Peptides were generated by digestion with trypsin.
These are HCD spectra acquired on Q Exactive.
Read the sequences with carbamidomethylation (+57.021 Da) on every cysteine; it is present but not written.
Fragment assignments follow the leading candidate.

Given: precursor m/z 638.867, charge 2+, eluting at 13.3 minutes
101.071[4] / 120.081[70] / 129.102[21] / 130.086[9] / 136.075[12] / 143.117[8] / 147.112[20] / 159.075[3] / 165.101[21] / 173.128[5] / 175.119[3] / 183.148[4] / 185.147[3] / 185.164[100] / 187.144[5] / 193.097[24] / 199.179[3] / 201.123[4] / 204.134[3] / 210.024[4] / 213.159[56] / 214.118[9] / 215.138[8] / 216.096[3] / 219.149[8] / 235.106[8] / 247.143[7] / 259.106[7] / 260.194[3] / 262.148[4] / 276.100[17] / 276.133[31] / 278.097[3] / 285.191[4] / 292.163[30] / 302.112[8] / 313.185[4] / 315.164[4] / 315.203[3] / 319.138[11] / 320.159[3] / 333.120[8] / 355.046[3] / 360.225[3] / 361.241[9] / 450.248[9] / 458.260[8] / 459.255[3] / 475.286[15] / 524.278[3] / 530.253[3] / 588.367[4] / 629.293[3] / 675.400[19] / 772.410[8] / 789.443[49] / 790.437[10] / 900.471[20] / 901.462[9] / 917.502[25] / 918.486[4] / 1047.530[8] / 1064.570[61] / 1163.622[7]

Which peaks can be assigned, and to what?
147.112 y1 +K, 260.194 y2 +L, 361.241 y3 +T, 475.286 y4 +N, 588.367 y5 +I, 675.400 y6 +S, 789.443 y7 +N, 917.502 y8 +Q, 459.255 y8²⁺, 1064.570 y9 +F, 1163.622 y10 +V, 213.159 b2 +IV, 360.225 b3 +F, 129.102 y1-H2O, 130.086 y1-NH3, 458.260 y4-NH3, 772.410 y7-NH3, 900.471 y8-NH3, 450.248 y8-H2O²⁺, 1047.530 y9-NH3, 524.278 y9-NH3²⁺, 185.164 a2, 173.128 internal SI-CO, 187.144 internal TL-CO, 201.123 internal SI, 215.138 internal TL, 216.096 internal NT, 219.149 internal VF-CO, 247.143 internal VF, 276.133 internal FQ, 315.164 internal NSI, 101.071 imm. Q, 120.081 imm. F

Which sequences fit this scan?
* IVFQNSINTLK, secure, 99%

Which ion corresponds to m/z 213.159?
m/z 213.159 is due to b2, that is, the first 2 residues (IV), charge 1+.

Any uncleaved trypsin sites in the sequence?
No site was missed.

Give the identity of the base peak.
m/z 185.164 is assigned as a2, that is, the first 2 residues (IV), charge 1+, minus CO.

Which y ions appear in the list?
y1, y2, y3, y4, y5, y6, y7, y8, y9 and y10.